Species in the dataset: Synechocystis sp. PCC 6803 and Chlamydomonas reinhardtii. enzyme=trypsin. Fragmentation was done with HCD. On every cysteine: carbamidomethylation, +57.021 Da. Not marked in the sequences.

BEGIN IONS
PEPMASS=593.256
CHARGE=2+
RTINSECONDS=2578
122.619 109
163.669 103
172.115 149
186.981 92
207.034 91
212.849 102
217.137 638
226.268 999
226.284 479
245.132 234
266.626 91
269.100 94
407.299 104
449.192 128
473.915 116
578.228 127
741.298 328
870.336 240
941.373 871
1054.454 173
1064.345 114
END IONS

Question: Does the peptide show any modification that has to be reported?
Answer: No.

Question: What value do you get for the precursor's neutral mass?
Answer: It is 1184.497 Da, since (m/z − 1.00728) × 2 gives that value.

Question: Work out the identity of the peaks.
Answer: 449.192 y_3; 578.228 y_4; 741.298 y_5; 870.336 y_6; 941.373 y_7; 1054.454 y_8; 245.132 b_2; 217.137 a_2

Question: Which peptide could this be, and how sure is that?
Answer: MLAEYENCR
Conf.: high

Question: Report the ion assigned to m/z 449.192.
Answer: Ion: y_3. m/z: 449.192. Corresponds to the last 3 residues (NCR), charge 1+.